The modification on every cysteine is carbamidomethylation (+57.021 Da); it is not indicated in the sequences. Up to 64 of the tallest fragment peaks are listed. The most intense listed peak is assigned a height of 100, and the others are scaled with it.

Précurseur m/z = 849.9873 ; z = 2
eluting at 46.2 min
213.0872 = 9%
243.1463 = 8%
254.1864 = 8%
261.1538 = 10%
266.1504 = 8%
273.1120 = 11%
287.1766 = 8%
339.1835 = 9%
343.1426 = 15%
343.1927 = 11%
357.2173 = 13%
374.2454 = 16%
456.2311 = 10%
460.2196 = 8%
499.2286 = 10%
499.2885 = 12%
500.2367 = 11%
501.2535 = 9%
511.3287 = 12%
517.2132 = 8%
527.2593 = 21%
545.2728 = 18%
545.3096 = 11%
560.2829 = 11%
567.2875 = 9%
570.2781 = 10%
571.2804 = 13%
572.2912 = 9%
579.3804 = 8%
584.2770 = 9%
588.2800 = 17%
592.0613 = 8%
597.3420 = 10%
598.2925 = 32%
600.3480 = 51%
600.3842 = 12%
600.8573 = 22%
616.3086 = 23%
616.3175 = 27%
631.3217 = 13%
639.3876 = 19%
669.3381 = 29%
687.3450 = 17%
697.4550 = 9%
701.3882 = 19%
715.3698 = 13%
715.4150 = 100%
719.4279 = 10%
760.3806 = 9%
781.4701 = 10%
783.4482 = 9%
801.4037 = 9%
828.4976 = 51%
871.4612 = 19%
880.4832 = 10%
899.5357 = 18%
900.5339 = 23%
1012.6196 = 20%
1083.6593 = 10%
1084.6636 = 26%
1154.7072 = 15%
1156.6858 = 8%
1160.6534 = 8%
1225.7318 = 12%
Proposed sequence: GVVSMAAALALPLMLNK, 0.99
PTMs: none | Mass error: +1.7 ppm | Intensity explained: 45% | Observed mass: 1697.960 Da | Stretches of unproven order: G1-S4, P12-M14, N16-K17
Peak assignments: {"261.1538": "y2", "374.2454": "y3", "715.4150": "y6", "828.4976": "y7", "899.5357": "y8", "1012.6196": "y9", "1083.6593": "y10", "1154.7072": "y11", "1225.7318": "y12", "343.1927": "b4", "545.2728": "b6", "616.3086": "b7", "687.3450": "b8", "871.4612": "b10", "243.1463": "y2-H2O", "357.2173": "y3-NH3", "456.2311": "b5-H2O", "527.2593": "b6-H2O", "598.2925": "b7-H2O", "669.3381": "b8-H2O"}

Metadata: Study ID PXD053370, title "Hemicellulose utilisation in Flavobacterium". The sample was sourced from Flavobacterium sp. F52. The proteins were cleaved with trypsin. Mass spectrometer: Orbitrap Fusion.